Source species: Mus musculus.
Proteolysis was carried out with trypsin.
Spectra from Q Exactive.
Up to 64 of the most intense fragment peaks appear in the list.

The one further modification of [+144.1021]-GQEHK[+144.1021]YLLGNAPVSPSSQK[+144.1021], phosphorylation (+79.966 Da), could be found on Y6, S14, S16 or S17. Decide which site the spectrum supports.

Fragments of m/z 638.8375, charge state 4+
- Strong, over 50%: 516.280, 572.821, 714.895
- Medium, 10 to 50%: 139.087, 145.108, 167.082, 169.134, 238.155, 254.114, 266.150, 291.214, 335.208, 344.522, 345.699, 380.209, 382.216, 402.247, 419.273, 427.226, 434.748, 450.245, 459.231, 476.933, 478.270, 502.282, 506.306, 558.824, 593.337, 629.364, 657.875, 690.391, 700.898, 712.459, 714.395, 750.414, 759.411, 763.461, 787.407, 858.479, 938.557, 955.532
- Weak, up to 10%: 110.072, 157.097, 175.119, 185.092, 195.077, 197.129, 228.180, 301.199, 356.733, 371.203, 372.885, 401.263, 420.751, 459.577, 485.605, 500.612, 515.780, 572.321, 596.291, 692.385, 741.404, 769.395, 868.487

Position of the modification: S14. Written out: [+144.1021]-GQEHK[+144.1021]YLLGNAPVS[+79.9663]PSSQK[+144.1021]. The modification must be on S14, not on S16, to fit y5 2+ at 345.699, y4 at 593.337 and y5 at 690.391. Judged by y3 at 506.306, y4 at 593.337 and y5 at 690.391, the fit is to S14 and not to S17. With the modification on S14 there is a fit to b6 2+ at 516.280, b7 2+ at 572.821 and b10 2+ at 714.895; with it on Y6 there is not.

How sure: 0.99
Fragment annotation: {"110.072": "H immonium", "145.108": "cleaved tag", "157.097": "PS-CO internal", "167.082": "PS-H2O internal", "169.134": "PV-CO internal", "185.092": "PS internal", "197.129": "PV internal", "291.214": "y1", "344.522": "b6 3+", "345.699": "y5 2+", "380.209": "y6-H3PO4 2+", "382.216": "b7 3+", "401.263": "y2-H2O", "402.247": "y2-NH3", "419.273": "y2", "434.748": "b5 2+", "459.231": "b3", "476.933": "b10 3+", "478.270": "y8-H3PO4 2+", "500.612": "b11 3+", "506.306": "y3", "516.280": "b6 2+", "572.821": "b7 2+", "593.337": "y4", "596.291": "b4", "629.364": "b8 2+", "657.875": "b9 2+", "690.391": "y5", "714.895": "b10 2+", "741.404": "b11-H2O 2+", "750.414": "b11 2+", "759.411": "y6-H3PO4", "858.479": "y7-H3PO4", "868.487": "b5", "955.532": "y8-H3PO4"}